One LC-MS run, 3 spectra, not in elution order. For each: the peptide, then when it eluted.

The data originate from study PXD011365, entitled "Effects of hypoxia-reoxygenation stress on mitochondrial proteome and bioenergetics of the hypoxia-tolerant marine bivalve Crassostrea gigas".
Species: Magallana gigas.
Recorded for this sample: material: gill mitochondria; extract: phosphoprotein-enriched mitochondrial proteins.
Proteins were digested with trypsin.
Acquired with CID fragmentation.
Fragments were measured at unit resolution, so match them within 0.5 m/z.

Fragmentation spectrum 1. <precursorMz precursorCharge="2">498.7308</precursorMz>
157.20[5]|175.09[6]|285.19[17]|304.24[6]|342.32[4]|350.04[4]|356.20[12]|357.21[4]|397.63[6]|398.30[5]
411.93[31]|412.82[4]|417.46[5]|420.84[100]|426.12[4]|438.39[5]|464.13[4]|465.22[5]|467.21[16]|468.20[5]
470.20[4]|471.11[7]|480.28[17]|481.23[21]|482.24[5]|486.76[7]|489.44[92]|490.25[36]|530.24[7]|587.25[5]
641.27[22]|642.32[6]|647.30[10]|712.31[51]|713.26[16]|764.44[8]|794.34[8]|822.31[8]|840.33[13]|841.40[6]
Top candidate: GVQAC[+71.0371]YER [90%]
Peak labels:
y(1)	175.09
b(3)	285.19
y(2)	304.24
b(4)	356.20
b(4) isotope	357.21
y(6)-H2O^2	411.93
y(6)^2	420.84
y(3)	467.21
y(3) isotope	468.20
y(7)^2	470.20
parent-H2O^2	489.44
b(5)	530.24
y(4)	641.27
y(4) isotope	642.32
y(5)	712.31
y(5) isotope	713.26
a(7)	794.34
b(7)	822.31
y(6)	840.33
y(6) isotope	841.40
RT (min): 24.9

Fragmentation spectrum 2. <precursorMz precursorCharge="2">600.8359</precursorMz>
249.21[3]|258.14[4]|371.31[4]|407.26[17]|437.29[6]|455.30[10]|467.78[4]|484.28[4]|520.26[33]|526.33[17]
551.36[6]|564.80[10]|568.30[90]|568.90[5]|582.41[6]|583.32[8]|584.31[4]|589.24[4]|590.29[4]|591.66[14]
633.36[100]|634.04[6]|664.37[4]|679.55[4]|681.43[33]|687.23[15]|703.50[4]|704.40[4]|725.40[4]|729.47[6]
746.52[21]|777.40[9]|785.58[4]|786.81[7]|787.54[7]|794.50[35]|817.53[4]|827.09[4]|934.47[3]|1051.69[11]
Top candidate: ANPTALLLSAVM [99%]
Peak labels:
y(2)	249.21
y(4)	407.26
b(5)-H2O	437.29
b(5)	455.30
y(5)	520.26
b(6)-NH3	551.36
b(6)	568.30
parent-H2O^2	591.66
y(6)	633.36
b(7)-NH3	664.37
b(7)	681.43
y(7)	746.52
b(8)-NH3	777.40
b(8)	794.50
y(8)	817.53
b(10)-H2O	934.47
b(11)	1051.69
RT (min): 150.7

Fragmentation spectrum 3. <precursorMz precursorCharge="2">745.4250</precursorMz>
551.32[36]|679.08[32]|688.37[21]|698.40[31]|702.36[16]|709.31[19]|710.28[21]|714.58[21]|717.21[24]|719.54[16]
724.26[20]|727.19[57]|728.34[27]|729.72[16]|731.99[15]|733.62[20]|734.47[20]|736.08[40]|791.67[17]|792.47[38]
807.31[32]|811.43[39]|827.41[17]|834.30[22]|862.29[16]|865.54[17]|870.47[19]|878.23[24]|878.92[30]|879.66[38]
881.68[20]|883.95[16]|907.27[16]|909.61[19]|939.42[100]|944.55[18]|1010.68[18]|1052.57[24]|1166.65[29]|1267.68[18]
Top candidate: NIPLIFLQNITGF [99%]
Peak labels:
b(5) or y(5)	551.32
b(6)	698.40
parent-H2O^2	736.08
y(7)	792.47
b(7)	811.43
y(8)	939.42
y(9)	1052.57
b(10)	1166.65
b(11)	1267.68
RT (min): 158.5